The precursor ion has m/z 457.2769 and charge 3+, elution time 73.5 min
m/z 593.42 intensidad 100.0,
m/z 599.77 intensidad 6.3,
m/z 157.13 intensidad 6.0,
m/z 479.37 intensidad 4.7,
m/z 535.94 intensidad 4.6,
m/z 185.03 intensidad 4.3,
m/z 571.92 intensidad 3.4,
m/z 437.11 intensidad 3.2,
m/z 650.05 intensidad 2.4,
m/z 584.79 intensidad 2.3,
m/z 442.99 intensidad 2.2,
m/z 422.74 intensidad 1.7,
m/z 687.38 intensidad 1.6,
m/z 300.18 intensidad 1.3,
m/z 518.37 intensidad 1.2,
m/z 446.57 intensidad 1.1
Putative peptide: AIDLLREK[Carbamyl]GIAK (35%); or anything else (65%)
Observed mass: 1368.809 Da
Annotated peaks: 157.13 is a2, 185.03 is b2, 300.18 is b3, 479.37 is y8++, 535.94 is y9++, 593.42 is y10++, 650.05 is y11++

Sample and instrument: Organism of origin: Bacillus subtilis subsp. subtilis str. 168. Sample details: strain: 168 trp+; material: cells; extract: Lys-C digest; method: LTQ Orbitrap Elite, CID. Fragmentation technique: CID. MS2 resolution: low (0.5 m/z tolerance).